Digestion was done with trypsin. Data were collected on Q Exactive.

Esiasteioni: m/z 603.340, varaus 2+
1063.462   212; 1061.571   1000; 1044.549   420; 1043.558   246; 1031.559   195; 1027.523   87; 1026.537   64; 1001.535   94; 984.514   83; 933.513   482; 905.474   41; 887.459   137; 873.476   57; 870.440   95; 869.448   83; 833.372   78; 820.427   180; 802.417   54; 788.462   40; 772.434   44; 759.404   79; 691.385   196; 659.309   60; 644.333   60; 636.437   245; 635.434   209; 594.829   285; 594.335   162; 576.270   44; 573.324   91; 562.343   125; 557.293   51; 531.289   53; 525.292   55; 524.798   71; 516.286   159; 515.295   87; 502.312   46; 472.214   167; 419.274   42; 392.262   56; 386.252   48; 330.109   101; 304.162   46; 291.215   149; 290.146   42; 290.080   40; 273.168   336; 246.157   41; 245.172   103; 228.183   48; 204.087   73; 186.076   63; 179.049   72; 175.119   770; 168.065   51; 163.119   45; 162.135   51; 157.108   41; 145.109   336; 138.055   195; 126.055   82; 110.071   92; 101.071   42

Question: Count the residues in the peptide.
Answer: The peptide has 7 residues.

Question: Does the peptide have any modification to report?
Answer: Yes, list an iTRAQ 4-plex tag on the N-terminus and an iTRAQ 4-plex tag on K5.

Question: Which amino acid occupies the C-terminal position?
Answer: Arginine, symbol R.

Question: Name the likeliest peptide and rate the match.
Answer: [+144.1021]-QLEEK[+144.1021]DR, 99%

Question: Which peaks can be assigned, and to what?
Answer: 175.119 y1, 933.513 y6, 145.109 whole tag, 273.168 b1, 594.829 p-NH3++, 691.385 y4, 1031.559 b6, 820.427 y5, 594.335 p-H2O++, 516.286 b6++, 562.343 y3, 245.172 a1, 515.295 b3, 644.333 b4, 802.417 y5-H2O, 531.289 internal EEK[+144.1021], 386.252 b2, 290.146 y2, 101.071 immonium Q, 157.108 y1-H2O

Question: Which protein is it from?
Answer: MICOS complex subunit Mic19 (Chchd3, Q9CRB9), residues 126 to 132 (other genes whose proteins hold it: 1).